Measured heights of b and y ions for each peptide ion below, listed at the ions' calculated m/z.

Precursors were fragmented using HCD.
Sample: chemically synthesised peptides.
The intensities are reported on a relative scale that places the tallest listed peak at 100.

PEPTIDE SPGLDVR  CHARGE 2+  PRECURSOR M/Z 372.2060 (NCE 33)
175.119	12	y1
185.092	9	b2
242.114	5	b3
274.187	100	y2
328.690	26	y6++
389.214	10	y3
502.298	8	y4
559.320	70	y5
656.373	5	y6

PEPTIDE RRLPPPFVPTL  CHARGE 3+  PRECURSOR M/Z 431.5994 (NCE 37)
132.102	20	y1
157.108	2	b2++
233.150	7	y2
262.177	8	b4++
310.703	33	b5++
313.210	2	b2
330.202	7	y3
359.230	61	b6++
426.294	4	b3
432.764	100	b7++
482.298	27	b8++
530.824	5	b9++
717.452	3	b6
864.520	19	b7
963.589	3	b8

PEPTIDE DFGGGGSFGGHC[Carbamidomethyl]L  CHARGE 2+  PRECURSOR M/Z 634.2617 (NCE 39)
132.102	12	y1
263.103	87	b2
292.133	89	y2
320.124	29	b3
345.655	6	y6++
377.146	8	b4
429.191	100	y3
486.213	43	y4
543.234	95	y5
578.221	3	b7
690.303	40	y6
777.335	18	y7
834.356	13	y8
891.378	15	y9
948.399	13	y10
1005.421	35	y11